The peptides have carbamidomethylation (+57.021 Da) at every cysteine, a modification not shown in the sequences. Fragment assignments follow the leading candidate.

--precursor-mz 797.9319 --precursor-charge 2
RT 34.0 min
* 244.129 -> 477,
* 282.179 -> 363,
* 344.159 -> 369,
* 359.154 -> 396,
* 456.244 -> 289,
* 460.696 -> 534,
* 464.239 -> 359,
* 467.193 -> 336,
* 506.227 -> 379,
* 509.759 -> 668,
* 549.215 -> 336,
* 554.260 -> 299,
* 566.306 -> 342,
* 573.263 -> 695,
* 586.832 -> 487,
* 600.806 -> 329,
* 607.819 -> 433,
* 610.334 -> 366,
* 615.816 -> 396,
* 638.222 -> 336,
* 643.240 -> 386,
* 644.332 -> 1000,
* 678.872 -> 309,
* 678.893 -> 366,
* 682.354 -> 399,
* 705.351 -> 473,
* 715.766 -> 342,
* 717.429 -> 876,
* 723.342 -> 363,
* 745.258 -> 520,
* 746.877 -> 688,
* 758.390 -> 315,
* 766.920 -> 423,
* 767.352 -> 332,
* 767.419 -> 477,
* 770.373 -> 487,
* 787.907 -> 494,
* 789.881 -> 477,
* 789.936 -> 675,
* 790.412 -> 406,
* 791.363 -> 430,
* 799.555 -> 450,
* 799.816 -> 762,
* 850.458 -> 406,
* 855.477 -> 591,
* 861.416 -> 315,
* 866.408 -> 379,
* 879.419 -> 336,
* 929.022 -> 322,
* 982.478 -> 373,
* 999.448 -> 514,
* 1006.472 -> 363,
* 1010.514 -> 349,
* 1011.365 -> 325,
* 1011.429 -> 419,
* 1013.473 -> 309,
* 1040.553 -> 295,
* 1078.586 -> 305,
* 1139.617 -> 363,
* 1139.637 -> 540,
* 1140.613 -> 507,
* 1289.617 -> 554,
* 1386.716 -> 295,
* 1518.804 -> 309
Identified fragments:
* 456.244 = b4
* 717.429 = y6
* 861.416 = b8-17
* 1040.553 = y9
* 1139.617 = y10
* 1140.613 = y10 iso1
Possible identities:
1. INDIVEGHTVQITR	0.60
2. none of these	0.40
Neutral mass: 1593.849 Da

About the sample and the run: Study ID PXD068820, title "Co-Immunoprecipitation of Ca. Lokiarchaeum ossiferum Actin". Sample organism: Candidatus Lokiarchaeum ossiferum. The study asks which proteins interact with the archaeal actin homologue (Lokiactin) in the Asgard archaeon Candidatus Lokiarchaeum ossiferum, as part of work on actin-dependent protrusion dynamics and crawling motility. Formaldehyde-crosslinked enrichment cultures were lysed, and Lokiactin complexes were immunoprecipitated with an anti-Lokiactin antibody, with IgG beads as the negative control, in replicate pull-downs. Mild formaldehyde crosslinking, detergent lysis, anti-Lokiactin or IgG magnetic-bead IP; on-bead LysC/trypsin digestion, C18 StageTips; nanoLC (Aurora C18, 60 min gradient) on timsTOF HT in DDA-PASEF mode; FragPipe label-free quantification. Conditions of this sample: material: formaldehyde-crosslinked cell lysate; treatment: anti-Lokiactin antibody pull-down; extract: immunoprecipitation, on-bead digest. Enzyme: trypsin. For these measurements the instrument was timsTOF HT.